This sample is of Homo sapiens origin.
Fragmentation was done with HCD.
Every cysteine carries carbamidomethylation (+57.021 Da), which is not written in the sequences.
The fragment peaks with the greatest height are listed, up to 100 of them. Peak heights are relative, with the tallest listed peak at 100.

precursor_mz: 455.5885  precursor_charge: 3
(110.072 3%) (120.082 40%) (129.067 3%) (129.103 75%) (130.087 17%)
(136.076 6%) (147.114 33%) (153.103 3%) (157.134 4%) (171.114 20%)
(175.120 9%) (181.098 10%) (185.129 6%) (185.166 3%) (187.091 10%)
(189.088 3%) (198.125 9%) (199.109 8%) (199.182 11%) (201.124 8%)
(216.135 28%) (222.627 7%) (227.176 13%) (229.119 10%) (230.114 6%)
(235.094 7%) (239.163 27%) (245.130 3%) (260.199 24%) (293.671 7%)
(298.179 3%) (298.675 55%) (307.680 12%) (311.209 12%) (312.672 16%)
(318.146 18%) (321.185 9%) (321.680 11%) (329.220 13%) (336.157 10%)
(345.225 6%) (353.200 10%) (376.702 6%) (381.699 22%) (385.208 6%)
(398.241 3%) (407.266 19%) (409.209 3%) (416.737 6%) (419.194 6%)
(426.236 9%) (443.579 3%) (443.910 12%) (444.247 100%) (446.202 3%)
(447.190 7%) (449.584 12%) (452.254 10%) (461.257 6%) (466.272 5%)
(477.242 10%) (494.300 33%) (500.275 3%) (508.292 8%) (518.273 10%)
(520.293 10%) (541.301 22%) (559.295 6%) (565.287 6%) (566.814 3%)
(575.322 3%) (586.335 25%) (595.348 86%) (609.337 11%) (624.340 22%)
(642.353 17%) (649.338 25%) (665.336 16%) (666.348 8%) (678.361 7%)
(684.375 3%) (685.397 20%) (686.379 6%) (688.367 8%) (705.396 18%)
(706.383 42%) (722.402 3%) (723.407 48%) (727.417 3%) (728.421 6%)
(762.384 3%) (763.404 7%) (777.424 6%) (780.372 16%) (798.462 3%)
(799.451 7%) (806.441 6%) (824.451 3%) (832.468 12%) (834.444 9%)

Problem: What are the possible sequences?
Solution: SKLDPTQTSFLK 0.99

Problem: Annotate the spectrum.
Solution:
mz,ion
444.247,b4
595.348,y5
129.103,y1-18
723.407,y6
706.383,y6-17
120.082,immonium F
494.300,y4
147.114,y1
216.135,b2
260.199,y2
541.301,b5
624.340,b6-18
407.266,y3
318.146,TSF-18 internal
705.396,y6-18
130.087,y1-17
642.353,b6
312.672,b6-18^2+
329.220,b3
449.584,precursor-18^3+
311.209,b3-18
321.680,b6^2+
229.119,LD internal
353.200,y6-18^2+
452.254,y8-18^2+
336.157,TSF internal
198.125,b2-18
426.236,b4-18
201.124,LD-28 internal
199.109,b2-17
222.627,b4^2+
461.257,y8^2+
376.702,b7-18^2+
806.441,y7-18
230.114,TQ internal
189.088,TS internal
824.451,y7
298.179,y5^2+

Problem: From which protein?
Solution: Protein NDRG2 (NDRG2, Q9UN36), residues 276 to 287.